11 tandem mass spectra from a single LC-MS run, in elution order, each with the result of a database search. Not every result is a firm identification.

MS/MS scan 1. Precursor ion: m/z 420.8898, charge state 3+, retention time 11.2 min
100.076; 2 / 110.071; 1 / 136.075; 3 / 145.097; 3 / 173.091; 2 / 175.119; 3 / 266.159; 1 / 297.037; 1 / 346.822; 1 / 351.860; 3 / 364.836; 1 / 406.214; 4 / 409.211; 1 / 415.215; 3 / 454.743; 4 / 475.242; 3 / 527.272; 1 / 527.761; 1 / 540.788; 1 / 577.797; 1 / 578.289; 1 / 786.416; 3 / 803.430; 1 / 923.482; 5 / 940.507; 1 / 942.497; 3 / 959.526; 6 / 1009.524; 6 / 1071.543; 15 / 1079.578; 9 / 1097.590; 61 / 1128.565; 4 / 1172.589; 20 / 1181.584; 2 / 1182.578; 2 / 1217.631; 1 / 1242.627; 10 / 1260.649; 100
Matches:
1) ATERATRHRY (fairly confident)
Elemental formula: C52H85N21O16
Precursor error: -0.6 ppm
Cleavages seen: 6 of 9
Residues the ladder does not order: A1-T2, A5-R7
Peak annotations:
100.076; 2 [?] / 110.071; 1 [Imm-H] / 136.075; 3 [Imm-Y] / 145.097; 3 [a(2)] / 173.091; 2 [b(2)] / 175.119; 3 [?] / 266.159; 1 [?] / 297.037; 1 [?] / 346.822; 1 [?] / 351.860; 3 [?] / 364.836; 1 [?] / 406.214; 4 [?] / 409.211; 1 [?] / 415.215; 3 [precursor-NH3^3] / 454.743; 4 [?] / 475.242; 3 [y(3)] / 527.272; 1 [?] / 527.761; 1 [?] / 540.788; 1 [?] / 577.797; 1 [?] / 578.289; 1 [?] / 786.416; 3 [b(7)] / 803.430; 1 [y(6)] / 923.482; 5 [b(8)] / 940.507; 1 [?] / 942.497; 3 [y(7)-NH3] / 959.526; 6 [y(7)] / 1009.524; 6 [?] / 1071.543; 15 [y(8)-NH3] / 1079.578; 9 [b(9)] / 1097.590; 61 [?] / 1128.565; 4 [?] / 1172.589; 20 [y(9)-NH3] / 1181.584; 2 [?] / 1182.578; 2 [?] / 1217.631; 1 [?] / 1242.627; 10 [?] / 1260.649; 100 [precursor]

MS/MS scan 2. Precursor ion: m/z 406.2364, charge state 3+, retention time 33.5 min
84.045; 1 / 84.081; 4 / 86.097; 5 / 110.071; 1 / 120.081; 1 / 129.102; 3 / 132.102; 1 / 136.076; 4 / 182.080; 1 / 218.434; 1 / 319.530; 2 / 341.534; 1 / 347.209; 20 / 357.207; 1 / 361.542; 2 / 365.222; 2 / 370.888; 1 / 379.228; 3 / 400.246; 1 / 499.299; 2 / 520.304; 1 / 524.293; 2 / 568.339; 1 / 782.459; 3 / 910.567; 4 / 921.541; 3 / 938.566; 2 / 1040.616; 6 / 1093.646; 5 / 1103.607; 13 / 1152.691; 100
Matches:
1) RVRELQRM(ox)L (fairly confident)
Elemental formula: C50H93N19O14S
Precursor error: +0.3 ppm
Cleavages seen: 3 of 8
Residues the ladder does not order: R1-Q6
Peak annotations:
84.045; 1 [Imm-E-H2O] / 84.081; 4 [?] / 86.097; 5 [Imm-L/I] / 110.071; 1 [?] / 120.081; 1 [b(2)-NH3^2] / 129.102; 3 [?] / 132.102; 1 [y(1)] / 136.076; 4 [?] / 182.080; 1 [?] / 218.434; 1 [?] / 319.530; 2 [?] / 341.534; 1 [?] / 347.209; 20 [?] / 357.207; 1 [?] / 361.542; 2 [?] / 365.222; 2 [?] / 370.888; 1 [?] / 379.228; 3 [?] / 400.246; 1 [?] / 499.299; 2 [y(4)-CH4SO] / 520.304; 1 [?] / 524.293; 2 [b(4)-NH3] / 568.339; 1 [?] / 782.459; 3 [b(6)] / 910.567; 4 [a(7)] / 921.541; 3 [b(7)-NH3] / 938.566; 2 [b(7)] / 1040.616; 6 [?] / 1093.646; 5 [?] / 1103.607; 13 [?] / 1152.691; 100 [?]

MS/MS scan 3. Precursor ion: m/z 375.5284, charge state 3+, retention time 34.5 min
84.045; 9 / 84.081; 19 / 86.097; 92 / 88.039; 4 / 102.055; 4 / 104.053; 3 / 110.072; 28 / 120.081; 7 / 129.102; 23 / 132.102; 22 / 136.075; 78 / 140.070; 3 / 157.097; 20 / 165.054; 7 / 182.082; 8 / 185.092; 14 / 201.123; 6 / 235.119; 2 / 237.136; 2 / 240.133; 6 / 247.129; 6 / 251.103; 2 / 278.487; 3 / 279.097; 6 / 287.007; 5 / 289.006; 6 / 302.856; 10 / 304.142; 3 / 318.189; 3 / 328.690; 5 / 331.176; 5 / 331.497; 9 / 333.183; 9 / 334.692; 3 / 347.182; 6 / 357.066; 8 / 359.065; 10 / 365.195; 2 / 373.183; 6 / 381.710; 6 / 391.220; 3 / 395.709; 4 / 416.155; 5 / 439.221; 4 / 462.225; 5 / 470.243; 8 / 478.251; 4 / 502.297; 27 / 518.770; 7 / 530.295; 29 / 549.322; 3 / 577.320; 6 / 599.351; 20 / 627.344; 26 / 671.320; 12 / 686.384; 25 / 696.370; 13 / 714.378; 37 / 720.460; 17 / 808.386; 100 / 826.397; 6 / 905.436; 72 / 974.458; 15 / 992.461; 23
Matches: unidentified

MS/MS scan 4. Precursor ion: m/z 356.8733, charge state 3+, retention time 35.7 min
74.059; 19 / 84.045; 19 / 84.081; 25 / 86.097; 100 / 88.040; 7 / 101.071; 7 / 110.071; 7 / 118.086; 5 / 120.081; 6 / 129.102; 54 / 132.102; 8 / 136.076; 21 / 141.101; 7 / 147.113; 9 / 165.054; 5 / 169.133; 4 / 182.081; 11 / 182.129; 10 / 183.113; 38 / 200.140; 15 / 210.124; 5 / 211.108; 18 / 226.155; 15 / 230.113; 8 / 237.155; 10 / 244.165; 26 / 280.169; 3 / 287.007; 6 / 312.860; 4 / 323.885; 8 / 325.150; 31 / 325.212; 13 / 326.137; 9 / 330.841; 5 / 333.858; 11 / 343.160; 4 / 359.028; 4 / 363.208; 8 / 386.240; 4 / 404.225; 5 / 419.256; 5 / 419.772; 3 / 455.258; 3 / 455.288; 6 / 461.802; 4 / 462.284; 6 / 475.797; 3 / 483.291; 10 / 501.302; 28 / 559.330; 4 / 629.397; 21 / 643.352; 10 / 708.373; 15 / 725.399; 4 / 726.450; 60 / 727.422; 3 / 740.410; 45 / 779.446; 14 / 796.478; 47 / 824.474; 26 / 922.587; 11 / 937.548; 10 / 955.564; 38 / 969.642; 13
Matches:
1) QVDPKGSLPK (fairly confident)
Elemental formula: C47H81N13O15
Precursor error: +0.5 ppm
Cleavages seen: 5 of 9
Residues the ladder does not order: Q1-D3, G6-L8
Peak annotations:
74.059; 19 [y(1)^2] / 84.045; 19 [Imm-Q-NH3] / 84.081; 25 [Imm-K-NH3] / 86.097; 100 [Imm-L/I] / 88.040; 7 [Imm-D] / 101.071; 7 [a(1)] / 110.071; 7 [?] / 118.086; 5 [?] / 120.081; 6 [?] / 129.102; 54 [y(1)-H2O] / 132.102; 8 [?] / 136.076; 21 [?] / 141.101; 7 [?] / 147.113; 9 [y(1)] / 165.054; 5 [?] / 169.133; 4 [?] / 182.081; 11 [?] / 182.129; 10 [?] / 183.113; 38 [?] / 200.140; 15 [a(2)] / 210.124; 5 [b(2)-H2O] / 211.108; 18 [b(2)-NH3] / 226.155; 15 [y(2)-H2O] / 230.113; 8 [?] / 237.155; 10 [?] / 244.165; 26 [y(2)] / 280.169; 3 [?] / 287.007; 6 [?] / 312.860; 4 [?] / 323.885; 8 [?] / 325.150; 31 [b(3)-H2O] / 325.212; 13 [?] / 326.137; 9 [b(3)-NH3] / 330.841; 5 [?] / 333.858; 11 [?] / 343.160; 4 [b(3)] / 359.028; 4 [?] / 363.208; 8 [?] / 386.240; 4 [internal KGSL] / 404.225; 5 [b(8)-H2O^2] / 419.256; 5 [?] / 419.772; 3 [?] / 455.258; 3 [?] / 455.288; 6 [?] / 461.802; 4 [?] / 462.284; 6 [?] / 475.797; 3 [?] / 483.291; 10 [y(5)-H2O] / 501.302; 28 [y(5)] / 559.330; 4 [?] / 629.397; 21 [y(6)] / 643.352; 10 [?] / 708.373; 15 [?] / 725.399; 4 [?] / 726.450; 60 [y(7)] / 727.422; 3 [?] / 740.410; 45 [?] / 779.446; 14 [?] / 796.478; 47 [?] / 824.474; 26 [?] / 922.587; 11 [?] / 937.548; 10 [?] / 955.564; 38 [?] / 969.642; 13 [?]

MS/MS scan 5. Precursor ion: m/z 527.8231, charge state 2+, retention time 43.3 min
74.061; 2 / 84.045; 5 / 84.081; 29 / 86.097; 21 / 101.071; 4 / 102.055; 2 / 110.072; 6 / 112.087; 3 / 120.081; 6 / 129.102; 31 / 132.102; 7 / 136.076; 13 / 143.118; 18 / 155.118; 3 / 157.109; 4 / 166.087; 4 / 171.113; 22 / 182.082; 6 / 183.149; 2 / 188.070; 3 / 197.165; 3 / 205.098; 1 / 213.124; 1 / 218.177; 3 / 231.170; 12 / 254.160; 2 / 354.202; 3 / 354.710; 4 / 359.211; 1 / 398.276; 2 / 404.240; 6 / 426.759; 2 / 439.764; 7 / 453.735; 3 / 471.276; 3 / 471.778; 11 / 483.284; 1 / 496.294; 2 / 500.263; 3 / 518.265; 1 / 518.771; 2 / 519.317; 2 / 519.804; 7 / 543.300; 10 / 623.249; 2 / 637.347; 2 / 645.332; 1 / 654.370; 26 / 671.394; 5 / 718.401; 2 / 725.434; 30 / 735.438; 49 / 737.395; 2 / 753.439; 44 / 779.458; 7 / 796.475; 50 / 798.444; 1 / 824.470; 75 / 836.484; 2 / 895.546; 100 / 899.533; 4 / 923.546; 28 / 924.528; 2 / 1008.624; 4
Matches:
1) RPNGTKVAVL (fairly confident)
Elemental formula: C46H83N15O13
Precursor error: +2.1 ppm
Cleavages seen: 5 of 9
Residues the ladder does not order: R1-P2, N3-K6
Peak annotations:
74.061; 2 [Imm-T] / 84.045; 5 [?] / 84.081; 29 [Imm-K-NH3] / 86.097; 21 [Imm-L/I] / 101.071; 4 [?] / 102.055; 2 [?] / 110.072; 6 [?] / 112.087; 3 [Imm-R-NH3] / 120.081; 6 [?] / 129.102; 31 [?] / 132.102; 7 [y(1)] / 136.076; 13 [?] / 143.118; 18 [?] / 155.118; 3 [?] / 157.109; 4 [?] / 166.087; 4 [?] / 171.113; 22 [?] / 182.082; 6 [?] / 183.149; 2 [?] / 188.070; 3 [?] / 197.165; 3 [?] / 205.098; 1 [?] / 213.124; 1 [?] / 218.177; 3 [?] / 231.170; 12 [y(2)] / 254.160; 2 [b(2)] / 354.202; 3 [?] / 354.710; 4 [?] / 359.211; 1 [?] / 398.276; 2 [internal KVAV] / 404.240; 6 [?] / 426.759; 2 [?] / 439.764; 7 [?] / 453.735; 3 [?] / 471.276; 3 [?] / 471.778; 11 [?] / 483.284; 1 [?] / 496.294; 2 [?] / 500.263; 3 [?] / 518.265; 1 [?] / 518.771; 2 [?] / 519.317; 2 [?] / 519.804; 7 [?] / 543.300; 10 [?] / 623.249; 2 [?] / 637.347; 2 [b(6)-NH3] / 645.332; 1 [?] / 654.370; 26 [b(6)] / 671.394; 5 [?] / 718.401; 2 [?] / 725.434; 30 [?] / 735.438; 49 [?] / 737.395; 2 [?] / 753.439; 44 [b(7)] / 779.458; 7 [?] / 796.475; 50 [?] / 798.444; 1 [?] / 824.470; 75 [b(8)] / 836.484; 2 [?] / 895.546; 100 [a(9)] / 899.533; 4 [?] / 923.546; 28 [b(9)] / 924.528; 2 [?] / 1008.624; 4 [?]

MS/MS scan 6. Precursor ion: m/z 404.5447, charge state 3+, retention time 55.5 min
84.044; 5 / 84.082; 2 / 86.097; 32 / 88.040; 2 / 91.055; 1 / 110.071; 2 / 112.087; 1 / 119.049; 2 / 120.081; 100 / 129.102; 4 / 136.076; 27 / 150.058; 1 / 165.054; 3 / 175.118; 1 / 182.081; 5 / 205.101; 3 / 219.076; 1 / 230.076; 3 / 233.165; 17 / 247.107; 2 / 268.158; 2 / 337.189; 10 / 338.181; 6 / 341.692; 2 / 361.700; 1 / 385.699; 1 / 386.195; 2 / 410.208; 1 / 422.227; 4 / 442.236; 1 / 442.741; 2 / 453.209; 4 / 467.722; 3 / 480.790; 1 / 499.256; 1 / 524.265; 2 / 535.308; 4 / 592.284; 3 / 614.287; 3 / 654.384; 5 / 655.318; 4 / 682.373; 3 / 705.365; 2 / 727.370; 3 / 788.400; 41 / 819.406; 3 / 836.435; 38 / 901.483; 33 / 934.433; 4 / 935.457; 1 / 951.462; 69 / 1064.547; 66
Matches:
1) FIDNLRDRY (confident)
Elemental formula: C54H82N16O16
Precursor error: +2.3 ppm
Cleavages seen: 7 of 8
Residues the ladder does not order: L5-R6
Peak annotations:
84.044; 5 [?] / 84.082; 2 [?] / 86.097; 32 [Imm-L/I] / 88.040; 2 [Imm-D] / 91.055; 1 [?] / 110.071; 2 [?] / 112.087; 1 [Imm-R-NH3] / 119.049; 2 [?] / 120.081; 100 [Imm-F] / 129.102; 4 [?] / 136.076; 27 [Imm-Y] / 150.058; 1 [?] / 165.054; 3 [?] / 175.118; 1 [?] / 182.081; 5 [y(1)] / 205.101; 3 [?] / 219.076; 1 [?] / 230.076; 3 [internal DN] / 233.165; 17 [a(2)] / 247.107; 2 [?] / 268.158; 2 [?] / 337.189; 10 [?] / 338.181; 6 [y(2)] / 341.692; 2 [?] / 361.700; 1 [y(5)^2] / 385.699; 1 [?] / 386.195; 2 [?] / 410.208; 1 [y(6)-NH3^2] / 422.227; 4 [?] / 442.236; 1 [?] / 442.741; 2 [?] / 453.209; 4 [y(3)] / 467.722; 3 [y(7)-NH3^2] / 480.790; 1 [?] / 499.256; 1 [?] / 524.265; 2 [y(8)-NH3^2] / 535.308; 4 [?] / 592.284; 3 [y(4)-NH3] / 614.287; 3 [?] / 654.384; 5 [?] / 655.318; 4 [?] / 682.373; 3 [?] / 705.365; 2 [y(5)-NH3] / 727.370; 3 [?] / 788.400; 41 [?] / 819.406; 3 [y(6)-NH3] / 836.435; 38 [y(6)] / 901.483; 33 [?] / 934.433; 4 [y(7)-NH3] / 935.457; 1 [?] / 951.462; 69 [y(7)] / 1064.547; 66 [y(8)]

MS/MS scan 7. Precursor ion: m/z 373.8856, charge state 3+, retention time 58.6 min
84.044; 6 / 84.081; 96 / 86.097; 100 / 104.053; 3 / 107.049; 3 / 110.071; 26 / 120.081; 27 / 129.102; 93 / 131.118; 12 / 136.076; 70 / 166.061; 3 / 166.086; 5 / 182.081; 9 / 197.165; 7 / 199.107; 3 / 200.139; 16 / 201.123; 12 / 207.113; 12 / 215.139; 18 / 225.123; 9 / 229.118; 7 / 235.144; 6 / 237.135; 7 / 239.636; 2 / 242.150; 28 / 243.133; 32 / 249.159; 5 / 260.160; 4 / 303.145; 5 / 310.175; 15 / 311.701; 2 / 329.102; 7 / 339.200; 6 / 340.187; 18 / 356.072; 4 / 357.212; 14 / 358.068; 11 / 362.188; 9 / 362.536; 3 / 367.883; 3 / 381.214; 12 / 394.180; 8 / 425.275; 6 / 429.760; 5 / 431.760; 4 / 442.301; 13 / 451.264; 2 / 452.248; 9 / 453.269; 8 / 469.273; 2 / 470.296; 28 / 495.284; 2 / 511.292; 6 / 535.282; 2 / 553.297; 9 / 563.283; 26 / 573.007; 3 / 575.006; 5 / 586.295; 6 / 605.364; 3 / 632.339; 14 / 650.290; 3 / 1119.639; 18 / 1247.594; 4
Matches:
1) KLDIPTAAKY (confident)
Elemental formula: C52H86N12O15
Precursor error: +1.3 ppm
Cleavages seen: 7 of 9
Residues the ladder does not order: K1-D3
Peak annotations:
84.044; 6 [?] / 84.081; 96 [Imm-K-NH3] / 86.097; 100 [Imm-L/I] / 104.053; 3 [?] / 107.049; 3 [?] / 110.071; 26 [?] / 120.081; 27 [?] / 129.102; 93 [?] / 131.118; 12 [?] / 136.076; 70 [Imm-Y] / 166.061; 3 [?] / 166.086; 5 [?] / 182.081; 9 [y(1)] / 197.165; 7 [?] / 199.107; 3 [?] / 200.139; 16 [?] / 201.123; 12 [?] / 207.113; 12 [?] / 215.139; 18 [?] / 225.123; 9 [?] / 229.118; 7 [?] / 235.144; 6 [?] / 237.135; 7 [?] / 239.636; 2 [?] / 242.150; 28 [?] / 243.133; 32 [?] / 249.159; 5 [?] / 260.160; 4 [?] / 303.145; 5 [?] / 310.175; 15 [y(2)] / 311.701; 2 [?] / 329.102; 7 [?] / 339.200; 6 [b(3)-H2O] / 340.187; 18 [b(3)-NH3] / 356.072; 4 [?] / 357.212; 14 [b(3)] / 358.068; 11 [?] / 362.188; 9 [?] / 362.536; 3 [?] / 367.883; 3 [precursor-H2O^3] / 381.214; 12 [y(3)] / 394.180; 8 [?] / 425.275; 6 [?] / 429.760; 5 [?] / 431.760; 4 [?] / 442.301; 13 [a(4)] / 451.264; 2 [?] / 452.248; 9 [y(4)] / 453.269; 8 [b(4)-NH3] / 469.273; 2 [internal PTAAK] / 470.296; 28 [b(4)] / 495.284; 2 [?] / 511.292; 6 [?] / 535.282; 2 [y(5)-H2O] / 553.297; 9 [y(5)] / 563.283; 26 [?] / 573.007; 3 [?] / 575.006; 5 [?] / 586.295; 6 [?] / 605.364; 3 [?] / 632.339; 14 [y(6)-H2O] / 650.290; 3 [?] / 1119.639; 18 [precursor] / 1247.594; 4 [?]

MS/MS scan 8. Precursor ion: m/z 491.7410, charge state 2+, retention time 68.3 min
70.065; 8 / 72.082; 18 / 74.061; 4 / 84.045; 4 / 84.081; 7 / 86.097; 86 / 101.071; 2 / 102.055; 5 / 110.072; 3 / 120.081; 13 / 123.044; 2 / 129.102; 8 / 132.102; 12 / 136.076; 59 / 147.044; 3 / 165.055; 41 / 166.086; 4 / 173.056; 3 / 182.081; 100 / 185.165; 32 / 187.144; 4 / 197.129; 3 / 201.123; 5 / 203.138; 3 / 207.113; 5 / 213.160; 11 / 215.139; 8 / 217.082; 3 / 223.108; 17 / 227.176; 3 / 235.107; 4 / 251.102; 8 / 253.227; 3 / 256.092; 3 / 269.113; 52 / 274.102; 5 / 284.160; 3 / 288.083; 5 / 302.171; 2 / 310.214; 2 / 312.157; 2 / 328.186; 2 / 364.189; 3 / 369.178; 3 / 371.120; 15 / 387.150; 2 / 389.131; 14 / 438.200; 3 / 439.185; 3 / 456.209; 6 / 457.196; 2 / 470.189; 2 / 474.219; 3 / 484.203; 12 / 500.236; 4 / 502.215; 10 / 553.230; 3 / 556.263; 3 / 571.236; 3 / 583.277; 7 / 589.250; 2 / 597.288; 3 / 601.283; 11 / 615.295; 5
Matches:
1) LVDGDTLSY (fairly confident)
Elemental formula: C43H67N9O17
Precursor error: +2.0 ppm
Cleavages seen: 6 of 8
Residues the ladder does not order: L1-V2, G4-D5
Peak annotations:
70.065; 8 [?] / 72.082; 18 [Imm-V] / 74.061; 4 [Imm-T] / 84.045; 4 [?] / 84.081; 7 [?] / 86.097; 86 [Imm-L/I] / 101.071; 2 [?] / 102.055; 5 [?] / 110.072; 3 [?] / 120.081; 13 [?] / 123.044; 2 [?] / 129.102; 8 [?] / 132.102; 12 [?] / 136.076; 59 [Imm-Y] / 147.044; 3 [?] / 165.055; 41 [?] / 166.086; 4 [?] / 173.056; 3 [internal DG] / 182.081; 100 [y(1)] / 185.165; 32 [a(2)] / 187.144; 4 [internal TL-CO] / 197.129; 3 [internal TL-H2O] / 201.123; 5 [internal LS] / 203.138; 3 [?] / 207.113; 5 [?] / 213.160; 11 [b(2)] / 215.139; 8 [internal TL] / 217.082; 3 [internal DT] / 223.108; 17 [?] / 227.176; 3 [?] / 235.107; 4 [?] / 251.102; 8 [y(2)-H2O] / 253.227; 3 [?] / 256.092; 3 [internal GDT-H2O] / 269.113; 52 [y(2)] / 274.102; 5 [internal GDT] / 284.160; 3 [internal TLS-H2O] / 288.083; 5 [internal DGD] / 302.171; 2 [internal TLS] / 310.214; 2 [?] / 312.157; 2 [?] / 328.186; 2 [b(3)] / 364.189; 3 [y(3)-H2O] / 369.178; 3 [?] / 371.120; 15 [?] / 387.150; 2 [internal VDGD] / 389.131; 14 [internal DGDT] / 438.200; 3 [?] / 439.185; 3 [?] / 456.209; 6 [?] / 457.196; 2 [?] / 470.189; 2 [?] / 474.219; 3 [?] / 484.203; 12 [?] / 500.236; 4 [b(5)] / 502.215; 10 [?] / 553.230; 3 [?] / 556.263; 3 [?] / 571.236; 3 [?] / 583.277; 7 [b(6)-H2O] / 589.250; 2 [?] / 597.288; 3 [?] / 601.283; 11 [b(6)] / 615.295; 5 [?]

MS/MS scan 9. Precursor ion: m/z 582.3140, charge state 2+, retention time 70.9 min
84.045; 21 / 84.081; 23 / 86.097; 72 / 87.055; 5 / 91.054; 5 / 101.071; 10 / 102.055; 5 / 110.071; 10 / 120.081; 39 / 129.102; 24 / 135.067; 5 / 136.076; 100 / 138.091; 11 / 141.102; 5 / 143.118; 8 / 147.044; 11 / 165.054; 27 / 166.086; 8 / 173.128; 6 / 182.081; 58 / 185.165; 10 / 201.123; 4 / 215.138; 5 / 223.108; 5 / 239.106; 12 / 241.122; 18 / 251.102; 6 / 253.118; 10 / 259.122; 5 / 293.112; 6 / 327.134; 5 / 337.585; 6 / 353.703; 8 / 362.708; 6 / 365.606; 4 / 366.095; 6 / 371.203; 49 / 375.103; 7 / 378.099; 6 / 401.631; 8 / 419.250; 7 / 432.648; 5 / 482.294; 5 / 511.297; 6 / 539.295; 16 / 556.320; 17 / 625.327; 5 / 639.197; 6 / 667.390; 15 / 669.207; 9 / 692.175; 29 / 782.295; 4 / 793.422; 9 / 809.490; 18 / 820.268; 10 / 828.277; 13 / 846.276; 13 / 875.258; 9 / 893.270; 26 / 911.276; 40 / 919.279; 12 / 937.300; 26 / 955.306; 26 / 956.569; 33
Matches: no peptide assigned

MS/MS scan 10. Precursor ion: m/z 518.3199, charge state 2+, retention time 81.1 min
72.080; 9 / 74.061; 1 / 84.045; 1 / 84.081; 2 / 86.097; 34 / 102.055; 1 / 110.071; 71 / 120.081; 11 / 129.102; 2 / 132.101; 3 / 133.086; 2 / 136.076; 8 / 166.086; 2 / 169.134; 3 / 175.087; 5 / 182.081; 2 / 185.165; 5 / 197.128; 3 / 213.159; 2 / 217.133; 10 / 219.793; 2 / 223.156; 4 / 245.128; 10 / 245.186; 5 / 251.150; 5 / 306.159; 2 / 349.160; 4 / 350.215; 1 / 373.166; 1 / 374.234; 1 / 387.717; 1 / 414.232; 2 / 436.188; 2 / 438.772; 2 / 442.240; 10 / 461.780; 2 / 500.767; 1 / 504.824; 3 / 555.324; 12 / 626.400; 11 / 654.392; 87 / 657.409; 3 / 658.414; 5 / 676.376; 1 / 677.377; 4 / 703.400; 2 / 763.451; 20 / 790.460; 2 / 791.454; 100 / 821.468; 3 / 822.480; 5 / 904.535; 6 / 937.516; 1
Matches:
1) RVADLVHIL (leaning)
2) LRVDAVHLL (doubtful)
The fragments do not clearly separate these candidates.
Peak annotations under the best match:
72.080; 9 [Imm-V] / 74.061; 1 [?] / 84.045; 1 [?] / 84.081; 2 [?] / 86.097; 34 [Imm-L/I] / 102.055; 1 [?] / 110.071; 71 [Imm-H] / 120.081; 11 [?] / 129.102; 2 [?] / 132.101; 3 [y(1)] / 133.086; 2 [?] / 136.076; 8 [?] / 166.086; 2 [?] / 169.134; 3 [?] / 175.087; 5 [?] / 182.081; 2 [?] / 185.165; 5 [internal LV-CO] / 197.128; 3 [?] / 213.159; 2 [internal LV] / 217.133; 10 [?] / 219.793; 2 [?] / 223.156; 4 [internal HI-CO] / 245.128; 10 [?] / 245.186; 5 [y(2)] / 251.150; 5 [internal HI] / 306.159; 2 [?] / 349.160; 4 [?] / 350.215; 1 [?] / 373.166; 1 [?] / 374.234; 1 [?] / 387.717; 1 [b(7)-NH3^2] / 414.232; 2 [?] / 436.188; 2 [?] / 438.772; 2 [?] / 442.240; 10 [b(4)] / 461.780; 2 [?] / 500.767; 1 [?] / 504.824; 3 [?] / 555.324; 12 [b(5)] / 626.400; 11 [a(6)] / 654.392; 87 [b(6)] / 657.409; 3 [?] / 658.414; 5 [?] / 676.376; 1 [?] / 677.377; 4 [?] / 703.400; 2 [?] / 763.451; 20 [a(7)] / 790.460; 2 [?] / 791.454; 100 [b(7)] / 821.468; 3 [?] / 822.480; 5 [?] / 904.535; 6 [b(8)] / 937.516; 1 [?]

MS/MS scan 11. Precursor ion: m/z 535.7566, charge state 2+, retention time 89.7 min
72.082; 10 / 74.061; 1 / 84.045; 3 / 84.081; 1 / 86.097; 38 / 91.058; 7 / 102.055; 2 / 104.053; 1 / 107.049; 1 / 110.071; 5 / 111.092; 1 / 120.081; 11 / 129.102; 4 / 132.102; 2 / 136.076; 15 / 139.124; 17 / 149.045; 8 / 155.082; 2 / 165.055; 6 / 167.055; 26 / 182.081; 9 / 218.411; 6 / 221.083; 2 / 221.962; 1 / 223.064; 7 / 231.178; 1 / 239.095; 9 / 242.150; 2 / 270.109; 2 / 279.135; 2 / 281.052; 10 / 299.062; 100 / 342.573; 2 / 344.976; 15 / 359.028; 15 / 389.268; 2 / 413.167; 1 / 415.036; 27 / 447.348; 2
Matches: unidentified

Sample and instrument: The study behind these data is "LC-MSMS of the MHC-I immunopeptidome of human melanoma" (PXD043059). This sample is of Homo sapiens origin. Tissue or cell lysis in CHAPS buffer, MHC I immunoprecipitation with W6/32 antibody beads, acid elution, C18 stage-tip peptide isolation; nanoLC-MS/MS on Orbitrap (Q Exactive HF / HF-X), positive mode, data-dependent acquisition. Experimental condition: extract: MHC class I immunoprecipitated peptides. No protease was added before measurement.